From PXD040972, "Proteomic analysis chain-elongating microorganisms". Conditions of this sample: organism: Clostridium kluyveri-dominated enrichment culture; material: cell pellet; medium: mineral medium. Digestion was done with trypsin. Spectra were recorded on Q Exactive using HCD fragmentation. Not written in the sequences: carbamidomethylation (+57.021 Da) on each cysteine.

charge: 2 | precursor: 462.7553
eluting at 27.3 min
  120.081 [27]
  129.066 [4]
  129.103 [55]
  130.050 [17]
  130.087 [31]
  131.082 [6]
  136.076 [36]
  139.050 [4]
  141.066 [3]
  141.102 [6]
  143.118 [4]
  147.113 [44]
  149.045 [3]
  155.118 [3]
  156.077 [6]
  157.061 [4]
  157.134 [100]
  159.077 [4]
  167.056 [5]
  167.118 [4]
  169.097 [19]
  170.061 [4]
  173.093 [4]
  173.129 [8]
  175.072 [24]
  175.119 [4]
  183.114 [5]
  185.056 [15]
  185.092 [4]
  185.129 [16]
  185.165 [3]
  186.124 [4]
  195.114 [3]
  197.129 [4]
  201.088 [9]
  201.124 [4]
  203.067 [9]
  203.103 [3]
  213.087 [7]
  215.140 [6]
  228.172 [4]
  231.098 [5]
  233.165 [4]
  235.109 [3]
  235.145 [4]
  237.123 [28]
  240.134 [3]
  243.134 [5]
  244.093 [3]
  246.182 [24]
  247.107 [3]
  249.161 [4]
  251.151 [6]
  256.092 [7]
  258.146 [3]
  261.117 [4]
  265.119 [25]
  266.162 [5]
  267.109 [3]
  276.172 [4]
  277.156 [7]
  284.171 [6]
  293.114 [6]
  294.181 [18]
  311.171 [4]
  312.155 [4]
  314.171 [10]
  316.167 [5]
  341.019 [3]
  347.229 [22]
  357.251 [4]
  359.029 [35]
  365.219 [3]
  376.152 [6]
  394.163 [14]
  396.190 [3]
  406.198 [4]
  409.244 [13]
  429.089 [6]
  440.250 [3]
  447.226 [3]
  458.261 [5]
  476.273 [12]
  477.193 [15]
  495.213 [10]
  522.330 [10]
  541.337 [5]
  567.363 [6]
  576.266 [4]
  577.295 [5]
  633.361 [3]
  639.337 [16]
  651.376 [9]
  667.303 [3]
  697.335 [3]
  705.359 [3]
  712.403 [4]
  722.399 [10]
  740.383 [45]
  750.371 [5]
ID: AITYETVK
Match confidence: 99%
Theoretical neutral mass: 923.4964 Da | Precursor error: -0.4 ppm | Bonds covered: 6 of 7 | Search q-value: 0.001 | Order not shown by the fragments: A1-I2
Fragment matches: 157.13 [a2], 129.10 [y1-18], 740.38 [y6], 147.11 [y1], 136.08 [imm. Y], 130.09 [y1-17], 246.18 [y2], 347.23 [y3], 185.13 [b2], 639.34 [y5], 394.16 [internal-TYE], 476.27 [y4], 495.21 [internal-TYET], 376.15 [internal-TYE-18], 458.26 [y4-18], 167.12 [b2-18], 228.17 [y2-18]